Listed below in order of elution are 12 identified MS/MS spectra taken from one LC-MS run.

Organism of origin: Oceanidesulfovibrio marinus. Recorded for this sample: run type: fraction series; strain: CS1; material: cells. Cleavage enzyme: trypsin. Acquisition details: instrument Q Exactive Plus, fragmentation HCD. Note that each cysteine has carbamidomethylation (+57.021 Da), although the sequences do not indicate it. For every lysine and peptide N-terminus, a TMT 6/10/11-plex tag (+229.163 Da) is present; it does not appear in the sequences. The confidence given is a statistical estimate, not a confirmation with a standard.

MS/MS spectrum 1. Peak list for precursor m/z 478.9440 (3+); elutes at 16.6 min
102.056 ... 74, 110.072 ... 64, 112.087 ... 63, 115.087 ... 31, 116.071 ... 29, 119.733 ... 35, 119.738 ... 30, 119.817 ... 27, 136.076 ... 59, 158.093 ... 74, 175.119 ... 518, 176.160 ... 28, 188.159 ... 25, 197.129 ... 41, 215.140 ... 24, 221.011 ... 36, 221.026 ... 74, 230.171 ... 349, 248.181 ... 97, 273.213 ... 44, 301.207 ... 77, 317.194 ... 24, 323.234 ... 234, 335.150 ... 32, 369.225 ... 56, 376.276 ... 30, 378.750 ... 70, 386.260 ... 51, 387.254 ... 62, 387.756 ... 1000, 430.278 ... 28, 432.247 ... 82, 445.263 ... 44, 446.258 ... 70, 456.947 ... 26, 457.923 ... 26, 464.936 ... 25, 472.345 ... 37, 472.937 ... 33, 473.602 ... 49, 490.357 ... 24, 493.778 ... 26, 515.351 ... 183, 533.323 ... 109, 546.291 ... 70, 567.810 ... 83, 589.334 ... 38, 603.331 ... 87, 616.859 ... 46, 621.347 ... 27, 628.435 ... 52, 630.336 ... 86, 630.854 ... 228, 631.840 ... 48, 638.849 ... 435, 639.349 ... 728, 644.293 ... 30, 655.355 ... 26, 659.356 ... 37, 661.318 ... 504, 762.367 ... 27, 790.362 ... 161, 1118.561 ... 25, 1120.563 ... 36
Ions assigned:
E immonium	102.056
R-NH3 immonium	112.087
y(1)-NH3	158.093
y(1)	175.119
whole tag	230.171
a(1)	273.213
b(1)	301.207
y(3)++	323.234
y(4)-H2O++	378.750
y(4)++	387.756
b(2)	432.247
prec-H2O+++	472.937
y(6)-NH3++	493.778
y(2)-NH3	515.351
b(3)	546.291
y(7)++	567.810
y(3)-NH3	628.435
b(7)++	630.854
b(4)-NH3	644.293
b(4)	661.318
a(5)	762.367
b(5)	790.362
Assignment: AMNDEIKR
Certainty: confident
Monoisotopic mass: 1433.8066 Da | Intensity explained: 58%

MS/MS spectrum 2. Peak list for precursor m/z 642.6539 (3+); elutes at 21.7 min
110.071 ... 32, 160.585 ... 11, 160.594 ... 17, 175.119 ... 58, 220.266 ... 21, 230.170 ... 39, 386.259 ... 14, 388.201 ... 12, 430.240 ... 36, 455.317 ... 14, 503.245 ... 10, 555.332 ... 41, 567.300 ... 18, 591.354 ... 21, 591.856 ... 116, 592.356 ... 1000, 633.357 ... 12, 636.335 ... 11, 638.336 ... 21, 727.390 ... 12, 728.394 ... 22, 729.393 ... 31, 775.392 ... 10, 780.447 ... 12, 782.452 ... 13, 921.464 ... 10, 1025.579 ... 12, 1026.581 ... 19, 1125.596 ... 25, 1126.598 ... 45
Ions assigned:
H immonium	110.071
y(1)	175.119
whole tag	230.170
y(7)++	388.201
y(4)	430.240
y(9)++	503.245
y(5)	567.300
b(3)	636.335
y(6)	638.336
y(7)	775.392
b(6)	921.464
Assignment: GYWIGDTEHAHPGTR
Certainty: probable
Monoisotopic mass: 1924.9383 Da | Intensity explained: 15%

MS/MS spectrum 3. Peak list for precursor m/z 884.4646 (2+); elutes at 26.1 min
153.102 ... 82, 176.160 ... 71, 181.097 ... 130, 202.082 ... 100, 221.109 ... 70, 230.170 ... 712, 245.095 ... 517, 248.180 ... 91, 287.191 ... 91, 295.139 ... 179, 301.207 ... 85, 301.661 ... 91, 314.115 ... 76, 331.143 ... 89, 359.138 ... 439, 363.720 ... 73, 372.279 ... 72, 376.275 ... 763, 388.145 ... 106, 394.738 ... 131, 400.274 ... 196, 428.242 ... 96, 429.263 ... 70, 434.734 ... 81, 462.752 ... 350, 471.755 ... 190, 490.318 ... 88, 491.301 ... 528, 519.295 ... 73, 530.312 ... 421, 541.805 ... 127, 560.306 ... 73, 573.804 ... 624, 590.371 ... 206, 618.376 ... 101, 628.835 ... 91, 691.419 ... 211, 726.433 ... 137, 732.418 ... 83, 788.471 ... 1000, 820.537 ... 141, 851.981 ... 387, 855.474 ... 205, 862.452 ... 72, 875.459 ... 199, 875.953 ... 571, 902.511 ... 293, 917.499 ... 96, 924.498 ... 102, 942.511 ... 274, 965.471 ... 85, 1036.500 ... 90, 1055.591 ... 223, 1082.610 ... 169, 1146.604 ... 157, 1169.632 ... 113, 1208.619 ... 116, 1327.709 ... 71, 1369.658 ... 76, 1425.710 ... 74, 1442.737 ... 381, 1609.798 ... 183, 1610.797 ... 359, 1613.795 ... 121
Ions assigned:
whole tag	230.170
b(1)	287.191
a(2)	372.279
y(1)	376.275
b(2)	400.274
y(2)	490.318
b(3)	560.306
y(3)	618.376
y(4)	732.418
prec-H2O++	875.459
prec-NH3++	875.953
y(6)	917.499
b(7)	965.471
b(8)	1036.500
y(9)	1208.619
Assignment: GLCGSFNANQNK
Certainty: confident
Monoisotopic mass: 1766.9139 Da | Intensity explained: 25%

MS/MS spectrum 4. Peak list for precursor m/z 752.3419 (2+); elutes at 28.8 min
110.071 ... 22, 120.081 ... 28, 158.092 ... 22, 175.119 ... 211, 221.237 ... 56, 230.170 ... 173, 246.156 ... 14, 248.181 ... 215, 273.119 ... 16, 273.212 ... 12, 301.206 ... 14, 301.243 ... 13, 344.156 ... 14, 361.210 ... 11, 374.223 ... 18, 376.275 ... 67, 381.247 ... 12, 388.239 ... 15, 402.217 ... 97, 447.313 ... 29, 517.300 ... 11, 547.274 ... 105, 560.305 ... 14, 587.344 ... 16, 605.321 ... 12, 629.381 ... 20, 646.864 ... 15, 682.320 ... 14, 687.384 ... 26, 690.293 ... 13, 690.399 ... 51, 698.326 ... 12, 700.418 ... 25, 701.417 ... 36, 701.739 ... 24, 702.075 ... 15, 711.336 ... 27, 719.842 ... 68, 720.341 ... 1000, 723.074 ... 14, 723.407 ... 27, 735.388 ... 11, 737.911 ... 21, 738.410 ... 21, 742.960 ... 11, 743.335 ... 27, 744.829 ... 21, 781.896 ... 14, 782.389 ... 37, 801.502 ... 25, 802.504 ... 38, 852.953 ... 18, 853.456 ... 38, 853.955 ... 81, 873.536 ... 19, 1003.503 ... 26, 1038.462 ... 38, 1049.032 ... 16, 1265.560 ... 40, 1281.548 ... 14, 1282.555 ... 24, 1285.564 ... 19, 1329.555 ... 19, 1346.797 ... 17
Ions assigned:
F immonium	120.081
y(1)-NH3	158.092
y(1)	175.119
whole tag	230.170
y(2)-NH3	273.119
y(3)-NH3	344.156
a(2)	374.223
b(2)	402.217
a(3)	560.305
y(6)	682.320
prec-CH4SO++	720.341
prec-H2O++	743.335
y(9)-CH4SO	1038.462
b(10)-CH4SO	1265.560
b(10)	1329.555
Assignment: GDWSM[Oxidation]SSFADR
Certainty: probable
Monoisotopic mass: 1502.6663 Da | Intensity explained: 54%

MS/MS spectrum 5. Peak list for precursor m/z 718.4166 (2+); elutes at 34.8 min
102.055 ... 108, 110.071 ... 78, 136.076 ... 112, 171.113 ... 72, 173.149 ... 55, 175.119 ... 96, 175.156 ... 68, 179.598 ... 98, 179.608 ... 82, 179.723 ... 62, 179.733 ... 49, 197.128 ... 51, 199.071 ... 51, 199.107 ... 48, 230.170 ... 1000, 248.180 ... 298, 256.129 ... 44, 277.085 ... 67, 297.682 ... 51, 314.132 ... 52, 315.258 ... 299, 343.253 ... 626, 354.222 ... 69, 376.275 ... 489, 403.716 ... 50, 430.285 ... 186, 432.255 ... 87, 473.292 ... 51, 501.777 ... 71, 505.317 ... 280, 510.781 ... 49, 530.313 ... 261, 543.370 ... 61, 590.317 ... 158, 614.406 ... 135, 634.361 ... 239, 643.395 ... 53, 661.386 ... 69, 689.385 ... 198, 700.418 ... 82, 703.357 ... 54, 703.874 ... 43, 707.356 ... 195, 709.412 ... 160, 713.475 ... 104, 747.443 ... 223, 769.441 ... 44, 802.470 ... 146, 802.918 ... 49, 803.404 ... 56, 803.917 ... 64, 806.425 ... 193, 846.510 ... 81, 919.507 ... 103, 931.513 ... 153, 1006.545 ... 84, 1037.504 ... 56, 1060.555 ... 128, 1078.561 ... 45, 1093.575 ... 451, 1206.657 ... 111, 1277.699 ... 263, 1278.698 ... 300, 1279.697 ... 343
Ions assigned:
E immonium	102.055
whole tag	230.170
a(1)	315.258
b(1)	343.253
y(1)	376.275
b(2)	430.285
y(2)	505.317
b(3)	590.317
y(3)	634.361
a(4)	661.386
b(4)	689.385
prec-H2O++	709.412
y(4)	747.443
b(5)	802.470
y(5)	846.510
b(6)	931.513
y(6)	1006.545
b(7)	1060.555
y(7)	1093.575
Assignment: ISCVIEEK
Certainty: confident
Monoisotopic mass: 1434.8158 Da | Intensity explained: 53%

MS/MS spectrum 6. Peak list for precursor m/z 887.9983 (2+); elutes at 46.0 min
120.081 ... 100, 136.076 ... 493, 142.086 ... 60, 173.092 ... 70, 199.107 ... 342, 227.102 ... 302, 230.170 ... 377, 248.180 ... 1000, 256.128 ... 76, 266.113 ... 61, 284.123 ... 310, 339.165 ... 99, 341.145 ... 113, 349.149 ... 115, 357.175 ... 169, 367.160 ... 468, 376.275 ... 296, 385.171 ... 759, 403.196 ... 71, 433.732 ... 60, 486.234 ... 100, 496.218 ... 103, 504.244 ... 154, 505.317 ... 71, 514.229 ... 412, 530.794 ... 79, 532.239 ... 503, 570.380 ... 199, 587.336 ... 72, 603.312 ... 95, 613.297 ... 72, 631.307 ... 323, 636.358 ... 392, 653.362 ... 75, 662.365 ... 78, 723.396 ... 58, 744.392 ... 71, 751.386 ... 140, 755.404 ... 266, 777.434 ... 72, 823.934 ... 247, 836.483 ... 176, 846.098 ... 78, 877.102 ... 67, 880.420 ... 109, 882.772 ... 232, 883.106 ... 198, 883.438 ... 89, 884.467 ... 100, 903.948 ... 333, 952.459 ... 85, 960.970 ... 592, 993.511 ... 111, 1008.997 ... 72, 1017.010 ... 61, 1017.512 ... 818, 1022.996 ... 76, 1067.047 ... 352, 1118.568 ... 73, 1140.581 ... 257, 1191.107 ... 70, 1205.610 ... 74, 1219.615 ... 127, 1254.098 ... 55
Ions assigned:
F immonium	120.081
whole tag	230.170
y(1)	376.275
y(3)	570.380
b(5)	777.434
b(8)	1205.610
Assignment: SLFAEWQNPPK
Certainty: probable
Monoisotopic mass: 1773.9820 Da | Intensity explained: 9%

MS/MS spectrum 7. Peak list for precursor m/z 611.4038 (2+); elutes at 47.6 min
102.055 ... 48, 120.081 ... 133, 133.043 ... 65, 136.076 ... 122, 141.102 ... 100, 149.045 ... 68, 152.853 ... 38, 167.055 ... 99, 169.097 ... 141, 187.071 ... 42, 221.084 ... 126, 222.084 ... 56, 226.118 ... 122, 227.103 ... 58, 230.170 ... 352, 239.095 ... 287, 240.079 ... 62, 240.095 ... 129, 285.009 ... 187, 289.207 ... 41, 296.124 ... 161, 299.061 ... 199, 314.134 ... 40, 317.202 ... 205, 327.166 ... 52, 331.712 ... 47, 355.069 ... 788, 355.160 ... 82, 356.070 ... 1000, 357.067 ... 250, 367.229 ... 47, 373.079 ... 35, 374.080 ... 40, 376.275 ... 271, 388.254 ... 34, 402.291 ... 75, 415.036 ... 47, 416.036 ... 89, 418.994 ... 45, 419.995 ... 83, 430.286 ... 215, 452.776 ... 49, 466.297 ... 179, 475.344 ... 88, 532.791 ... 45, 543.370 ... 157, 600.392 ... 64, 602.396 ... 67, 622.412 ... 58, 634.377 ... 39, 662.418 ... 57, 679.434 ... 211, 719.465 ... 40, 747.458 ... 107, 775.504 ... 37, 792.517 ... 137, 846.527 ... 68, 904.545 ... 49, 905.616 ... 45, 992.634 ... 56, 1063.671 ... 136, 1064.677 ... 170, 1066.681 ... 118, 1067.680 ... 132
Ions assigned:
F immonium	120.081
whole tag	230.170
a(1)	289.207
b(1)	317.202
y(1)	376.275
a(2)	402.291
b(2)	430.286
y(2)	475.344
b(3)	543.370
b(4)	600.392
prec-H2O++	602.396
y(3)	622.412
y(4)	679.434
a(5)	719.465
b(5)	747.458
y(5)	792.517
b(6)	846.527
Assignment: SILGFVK
Certainty: confident
Monoisotopic mass: 1220.7898 Da | Intensity explained: 28%

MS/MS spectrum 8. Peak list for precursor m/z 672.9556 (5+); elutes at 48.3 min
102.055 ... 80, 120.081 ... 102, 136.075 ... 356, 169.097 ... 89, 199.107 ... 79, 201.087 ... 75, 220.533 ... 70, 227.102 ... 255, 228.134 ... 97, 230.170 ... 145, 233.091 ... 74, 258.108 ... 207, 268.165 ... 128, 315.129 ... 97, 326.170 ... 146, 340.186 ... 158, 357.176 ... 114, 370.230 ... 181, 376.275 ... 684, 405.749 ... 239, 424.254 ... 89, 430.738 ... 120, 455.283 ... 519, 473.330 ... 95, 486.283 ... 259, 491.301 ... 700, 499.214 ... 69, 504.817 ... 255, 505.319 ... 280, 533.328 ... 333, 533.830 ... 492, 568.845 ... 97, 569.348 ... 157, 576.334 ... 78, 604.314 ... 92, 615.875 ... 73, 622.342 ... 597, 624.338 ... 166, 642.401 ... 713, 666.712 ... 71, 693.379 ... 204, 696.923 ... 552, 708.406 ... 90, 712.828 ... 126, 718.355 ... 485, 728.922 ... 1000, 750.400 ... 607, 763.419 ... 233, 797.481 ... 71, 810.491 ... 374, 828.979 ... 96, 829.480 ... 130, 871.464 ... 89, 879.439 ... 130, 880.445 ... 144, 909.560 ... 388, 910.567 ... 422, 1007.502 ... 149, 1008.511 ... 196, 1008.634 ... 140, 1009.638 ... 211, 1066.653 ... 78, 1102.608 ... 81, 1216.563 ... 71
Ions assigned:
E immonium	102.055
Y immonium	136.075
whole tag	230.170
int PEV	326.170
int LPE	340.186
y(1)	376.275
int IDIL	455.283
y(2)	473.330
y(10)+++	486.283
int PTGQD	499.214
b(4)	604.314
y(8)++	615.875
y(10)-CH4SO++	696.923
b(5)	718.355
y(10)++	728.922
y(12)++	828.979
y(12)++ M+1	829.480
b(10)	1216.563
Assignment: EGSTNPTGQDPEVYSLPEM[Oxidation]IDILRPK
Certainty: probable
Monoisotopic mass: 3359.7325 Da | Intensity explained: 34%
Likely also present: ELGIPAVVGAEGAMDK (3+), giving y(2) 491.301, y(3) 622.342, b(4) 642.401, y(4) 693.379, y(5) 750.400, b(6) 810.491, y(6) 879.439, b(7) 909.560, y(8) 1007.502, b(8) 1008.634

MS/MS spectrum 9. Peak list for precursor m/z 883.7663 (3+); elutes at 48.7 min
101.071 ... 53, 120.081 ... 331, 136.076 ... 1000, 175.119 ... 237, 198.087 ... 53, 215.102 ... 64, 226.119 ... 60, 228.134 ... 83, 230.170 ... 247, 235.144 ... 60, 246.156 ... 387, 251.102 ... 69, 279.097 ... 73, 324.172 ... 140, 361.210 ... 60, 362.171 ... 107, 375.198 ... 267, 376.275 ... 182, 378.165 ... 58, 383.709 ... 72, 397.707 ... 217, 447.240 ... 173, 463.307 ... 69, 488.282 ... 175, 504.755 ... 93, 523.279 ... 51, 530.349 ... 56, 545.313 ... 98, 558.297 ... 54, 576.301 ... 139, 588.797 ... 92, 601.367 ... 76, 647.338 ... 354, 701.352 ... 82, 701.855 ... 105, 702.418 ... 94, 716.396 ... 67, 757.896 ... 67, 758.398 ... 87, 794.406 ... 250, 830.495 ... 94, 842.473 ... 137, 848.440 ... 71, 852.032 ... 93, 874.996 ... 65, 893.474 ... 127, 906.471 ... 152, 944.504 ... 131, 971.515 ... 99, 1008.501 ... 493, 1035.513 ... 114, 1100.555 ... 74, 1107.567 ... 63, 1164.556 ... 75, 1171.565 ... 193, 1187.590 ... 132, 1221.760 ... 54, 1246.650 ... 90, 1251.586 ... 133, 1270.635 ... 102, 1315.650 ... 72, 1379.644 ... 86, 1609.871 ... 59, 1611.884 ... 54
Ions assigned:
Q immonium	101.071
F immonium	120.081
Y immonium	136.076
y(1)	175.119
int VD	215.102
int VQ	228.134
whole tag	230.170
y(2)	246.156
int DY-CO	251.102
int DY	279.097
int FVD	362.171
y(3)	375.198
int VDY	378.165
y(4)	488.282
b(3)	576.301
y(5)	601.367
b(4)	647.338
y(6)	702.418
b(5)	794.406
y(8)-CH4SO	842.473
b(6)	893.474
y(8)	906.471
b(7)-CH4SO	944.504
y(9)-CH4SO	971.515
b(7)	1008.501
y(9)	1035.513
y(10)-CH4SO	1100.555
b(8)-CH4SO	1107.567
y(10)	1164.556
b(8)	1171.565
y(11)-CH4SO	1187.590
y(11)	1251.586
b(9)	1270.635
y(12)-CH4SO	1315.650
y(12)	1379.644
Assignment: M[Oxidation]AQAFVDYVQSEEGM[Oxidation]TLLEAR
Certainty: confident
Monoisotopic mass: 2648.2665 Da | Intensity explained: 71%

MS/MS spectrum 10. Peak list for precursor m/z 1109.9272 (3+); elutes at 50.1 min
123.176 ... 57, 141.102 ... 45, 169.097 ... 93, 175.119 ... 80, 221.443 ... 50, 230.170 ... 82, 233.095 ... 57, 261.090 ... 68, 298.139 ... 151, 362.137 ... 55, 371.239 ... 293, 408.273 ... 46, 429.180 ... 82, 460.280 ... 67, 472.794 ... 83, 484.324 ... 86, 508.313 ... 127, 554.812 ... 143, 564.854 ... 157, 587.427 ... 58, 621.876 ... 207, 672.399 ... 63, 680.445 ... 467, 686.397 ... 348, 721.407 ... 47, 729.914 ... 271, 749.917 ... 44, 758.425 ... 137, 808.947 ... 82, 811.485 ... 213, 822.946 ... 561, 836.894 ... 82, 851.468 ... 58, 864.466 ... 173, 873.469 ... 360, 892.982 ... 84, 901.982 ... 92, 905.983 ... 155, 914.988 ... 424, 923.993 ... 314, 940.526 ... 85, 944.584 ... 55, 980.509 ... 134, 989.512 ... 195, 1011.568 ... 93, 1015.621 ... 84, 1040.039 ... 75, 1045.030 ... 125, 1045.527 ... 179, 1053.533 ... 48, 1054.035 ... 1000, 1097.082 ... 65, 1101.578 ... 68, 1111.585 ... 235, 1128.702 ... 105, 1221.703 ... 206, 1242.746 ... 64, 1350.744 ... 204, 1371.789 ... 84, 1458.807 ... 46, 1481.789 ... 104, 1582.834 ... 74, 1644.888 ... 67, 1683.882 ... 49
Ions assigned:
int PA-CO	141.102
int PA	169.097
y(1)	175.119
whole tag	230.170
int TM	233.095
int ME	261.090
int PAE	298.139
int TME	362.137
y(3)	371.239
b(3)++	408.273
int PAEM	429.180
b(4)++	472.794
y(4)	484.324
b(5)++	508.313
y(10)++	554.812
b(6)++	564.854
b(1)	587.427
b(7)++	621.876
y(6)	680.445
b(8)++	686.397
b(9)-NH3++	721.407
b(9)++	729.914
b(10)-NH3++	749.917
b(10)++	758.425
y(7)	811.485
b(11)++	822.946
b(12)-H2O++	864.466
b(12)++	873.469
b(13)-H2O++	914.988
b(13)++	923.993
y(8)	940.526
b(4)	944.584
b(14)-H2O++	980.509
b(14)++	989.512
y(9)	1011.568
b(5)	1015.621
b(15)-H2O++	1045.030
b(15)-NH3++	1045.527
b(15)++	1054.035
b(16)-H2O++	1101.578
b(6)	1128.702
y(11)	1221.703
b(7)	1242.746
y(12)	1350.744
b(8)	1371.789
b(9)	1458.807
y(13)	1481.789
y(14)	1582.834
b(11)	1644.888
y(15)	1683.882
Assignment: KVEEALNESGETTMEIPAEMPVLPVR
Certainty: confident
Monoisotopic mass: 3326.7508 Da | Intensity explained: 87%

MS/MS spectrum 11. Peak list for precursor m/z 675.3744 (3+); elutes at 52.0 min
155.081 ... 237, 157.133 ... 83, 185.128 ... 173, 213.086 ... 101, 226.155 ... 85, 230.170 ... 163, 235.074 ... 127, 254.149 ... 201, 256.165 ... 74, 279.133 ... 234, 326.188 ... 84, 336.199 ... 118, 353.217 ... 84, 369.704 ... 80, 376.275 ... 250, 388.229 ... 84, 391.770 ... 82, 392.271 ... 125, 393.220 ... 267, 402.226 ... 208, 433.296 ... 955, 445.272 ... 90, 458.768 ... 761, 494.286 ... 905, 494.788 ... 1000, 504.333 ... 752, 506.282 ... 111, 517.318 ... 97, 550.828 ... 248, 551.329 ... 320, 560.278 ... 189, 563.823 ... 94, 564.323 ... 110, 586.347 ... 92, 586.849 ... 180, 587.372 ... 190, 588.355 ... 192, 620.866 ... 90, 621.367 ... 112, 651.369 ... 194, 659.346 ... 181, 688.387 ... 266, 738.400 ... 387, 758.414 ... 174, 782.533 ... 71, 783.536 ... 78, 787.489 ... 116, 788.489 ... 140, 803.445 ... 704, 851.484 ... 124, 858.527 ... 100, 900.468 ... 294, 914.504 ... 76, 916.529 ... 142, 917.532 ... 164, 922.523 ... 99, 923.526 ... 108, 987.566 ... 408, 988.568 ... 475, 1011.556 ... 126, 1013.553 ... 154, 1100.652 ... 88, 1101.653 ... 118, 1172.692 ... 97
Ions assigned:
whole tag	230.170
y(3)	388.229
y(10)++	506.282
y(5)	560.278
y(6)	659.346
b(4)	688.387
y(7)	758.414
b(6)	900.468
y(9)	914.504
y(10)	1011.556
b(7)	1013.553
Assignment: VMLDPDLPGVVVGDNVR
Certainty: probable
Monoisotopic mass: 2023.0975 Da | Intensity explained: 13%
Likely also present: STVATNIAIALSM[Oxidation]AGK (3+), giving y(1) 376.275, y(2) 433.296, y(3) 504.333, b(3) 517.318, b(4) 588.355, y(4) 651.369, y(5) 738.400, b(6) 803.445, y(6) 851.484, b(7) 916.529, y(7) 922.523, b(8) 987.566, b(9) 1100.652

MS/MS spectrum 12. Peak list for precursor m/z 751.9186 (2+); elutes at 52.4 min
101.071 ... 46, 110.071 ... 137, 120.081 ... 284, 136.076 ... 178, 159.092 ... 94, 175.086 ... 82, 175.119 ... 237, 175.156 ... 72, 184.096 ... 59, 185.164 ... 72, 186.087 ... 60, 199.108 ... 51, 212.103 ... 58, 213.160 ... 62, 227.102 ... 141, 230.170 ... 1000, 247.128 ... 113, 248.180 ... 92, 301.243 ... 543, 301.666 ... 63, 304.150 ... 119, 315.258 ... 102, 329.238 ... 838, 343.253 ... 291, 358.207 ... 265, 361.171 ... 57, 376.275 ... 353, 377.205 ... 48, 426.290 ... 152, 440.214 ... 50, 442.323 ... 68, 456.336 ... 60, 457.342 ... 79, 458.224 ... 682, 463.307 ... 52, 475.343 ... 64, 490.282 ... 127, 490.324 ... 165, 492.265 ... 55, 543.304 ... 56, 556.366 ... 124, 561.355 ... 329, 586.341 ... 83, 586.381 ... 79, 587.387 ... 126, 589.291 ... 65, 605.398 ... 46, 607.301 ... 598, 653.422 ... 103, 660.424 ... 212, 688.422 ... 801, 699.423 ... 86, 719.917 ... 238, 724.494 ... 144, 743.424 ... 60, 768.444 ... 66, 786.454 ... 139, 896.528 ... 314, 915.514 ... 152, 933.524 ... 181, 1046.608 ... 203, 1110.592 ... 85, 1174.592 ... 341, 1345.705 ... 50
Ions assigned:
W immonium	159.092
y(1)	175.119
whole tag	230.170
a(1)	301.243
b(1)	329.238
b(2)	426.290
y(4)-CH4SO	543.304
y(4)-H2O	589.291
y(4)	607.301
prec-CH4SO++	719.917
b(6)	896.528
y(9)-CH4SO	1110.592
y(9)	1174.592
Assignment: VPEILDWM[Oxidation]VR
Certainty: probable
Monoisotopic mass: 1501.8166 Da | Intensity explained: 39%